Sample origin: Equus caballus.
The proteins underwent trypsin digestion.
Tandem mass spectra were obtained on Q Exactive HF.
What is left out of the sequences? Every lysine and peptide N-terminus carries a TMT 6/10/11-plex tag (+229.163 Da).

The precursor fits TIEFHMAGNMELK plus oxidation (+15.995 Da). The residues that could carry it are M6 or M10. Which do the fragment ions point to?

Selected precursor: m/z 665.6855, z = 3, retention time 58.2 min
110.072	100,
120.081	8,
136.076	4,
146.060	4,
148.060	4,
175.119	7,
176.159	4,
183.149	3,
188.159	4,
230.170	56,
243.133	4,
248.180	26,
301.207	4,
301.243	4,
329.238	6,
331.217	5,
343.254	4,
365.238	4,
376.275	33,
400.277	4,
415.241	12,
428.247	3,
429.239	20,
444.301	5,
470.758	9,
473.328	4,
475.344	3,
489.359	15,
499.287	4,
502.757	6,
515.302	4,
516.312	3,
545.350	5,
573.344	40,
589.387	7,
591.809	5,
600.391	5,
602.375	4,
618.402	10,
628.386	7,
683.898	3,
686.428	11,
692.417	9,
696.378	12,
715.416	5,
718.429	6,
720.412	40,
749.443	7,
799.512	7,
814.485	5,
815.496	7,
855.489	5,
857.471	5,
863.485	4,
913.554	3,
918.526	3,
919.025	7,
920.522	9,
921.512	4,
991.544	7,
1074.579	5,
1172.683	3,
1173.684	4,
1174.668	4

TIEFHM[+15.9949]AGNMELK, modified at M6. M6, not M10, is consistent with b6^2 at 502.757, y4 at 749.443 and y7 at 991.544.

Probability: 99%
Interpreted peaks: 110.07 is imm H; 120.08 is imm F; 230.17 is tag ion; 243.13 is internal IE; 331.22 is b1; 376.28 is y1; 429.24 is b5^2; 444.30 is b2; 489.36 is y2; 502.76 is b6^2; 545.35 is a3; 573.34 is b3; 600.39 is y3-H2O; 618.40 is y3; 692.42 is a4; 720.41 is b4; 749.44 is y4; 857.47 is b5; 863.49 is y5; 991.54 is y7; 1074.58 is y8-CH4SO
Apparently also in the isolation window: LTEIINTQHENVK/3 at m/z 666.38, with 475.34 is y2; 589.39 is y3; 686.43 is b4; 718.43 is y4; 799.51 is b5; 855.49 is y5; 913.55 is b6